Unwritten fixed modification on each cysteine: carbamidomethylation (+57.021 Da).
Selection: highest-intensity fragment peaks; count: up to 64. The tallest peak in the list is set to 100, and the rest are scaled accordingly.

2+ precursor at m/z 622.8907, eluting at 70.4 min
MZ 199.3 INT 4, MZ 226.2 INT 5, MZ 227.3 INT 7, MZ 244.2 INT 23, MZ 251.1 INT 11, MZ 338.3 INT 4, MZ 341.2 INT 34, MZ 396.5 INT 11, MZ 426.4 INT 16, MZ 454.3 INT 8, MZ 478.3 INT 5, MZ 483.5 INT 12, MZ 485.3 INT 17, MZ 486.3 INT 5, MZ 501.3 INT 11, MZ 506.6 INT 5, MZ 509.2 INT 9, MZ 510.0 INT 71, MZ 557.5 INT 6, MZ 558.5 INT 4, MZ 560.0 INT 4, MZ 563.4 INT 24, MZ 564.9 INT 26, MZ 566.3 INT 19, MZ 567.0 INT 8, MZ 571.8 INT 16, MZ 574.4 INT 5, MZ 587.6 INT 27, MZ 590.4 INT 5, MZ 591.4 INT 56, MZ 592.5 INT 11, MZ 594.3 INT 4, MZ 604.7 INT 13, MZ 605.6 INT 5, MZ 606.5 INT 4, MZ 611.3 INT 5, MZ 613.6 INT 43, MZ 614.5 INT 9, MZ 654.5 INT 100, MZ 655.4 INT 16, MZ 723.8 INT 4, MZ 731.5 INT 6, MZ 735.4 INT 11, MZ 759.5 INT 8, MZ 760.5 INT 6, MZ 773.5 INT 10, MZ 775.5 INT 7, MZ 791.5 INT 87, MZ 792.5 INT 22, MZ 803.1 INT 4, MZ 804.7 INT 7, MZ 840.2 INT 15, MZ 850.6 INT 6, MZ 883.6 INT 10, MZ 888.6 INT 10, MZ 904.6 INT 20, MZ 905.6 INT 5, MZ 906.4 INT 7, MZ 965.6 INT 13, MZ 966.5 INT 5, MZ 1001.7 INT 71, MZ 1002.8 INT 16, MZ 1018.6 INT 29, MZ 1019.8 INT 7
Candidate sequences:
1. ILNIHPSLLPK (0.99)
Molecular formula: C59H101N15O14
Calculated mass: 1243.7652 Da
Mass error: +1.3 ppm
Explained intensity: 68%
Bonds covered: 7 of 10
Taxon: Staphylococcus aureus
Neutral mass: 1243.767 Da
Order not shown by the fragments: P6-S7, P10-K11
Fragment annotation: 199.3 (a2+) | 226.2 (y2-H2O+) | 227.3 (b2+) | 244.2 (y2+) | 341.2 (b3+) | 396.5 (y7++) | 426.4 (a4+) | 454.3 (b4+) | 510.0 (y9++) | 563.4 (a5+) | 574.4 (b5-NH3+) | 591.4 (b5+) | 592.5 (b5+ 13C) | 613.6 (prec-H2O++) | 654.5 (y6+) | 655.4 (y6+ 13C) | 773.5 (y7-H2O+) | 775.5 (b7+) | 791.5 (y7+) | 792.5 (y7+ 13C) | 888.6 (b8+) | 904.6 (y8+) | 905.6 (y8+ 13C) | 1001.7 (b9+) | 1002.8 (b9+ 13C) | 1018.6 (y9+) | 1019.8 (y9+ 13C)

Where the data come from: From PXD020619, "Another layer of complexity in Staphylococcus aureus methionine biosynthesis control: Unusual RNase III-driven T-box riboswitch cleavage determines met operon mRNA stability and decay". The biological material was derived from Staphylococcus aureus subsp. aureus str. Newman. Sample details: strain: Newman; material: cells; medium: chemically defined medium without methionine; treatment: methionine addition after methionine deprivation; dose: 10 mM methionine; time: 240 min after methionine addition; method: Orbitrap Elite, label-free. Protease for the digest: trypsin. MS/MS fragmentation: CID. Fragment tolerance: 0.5 m/z.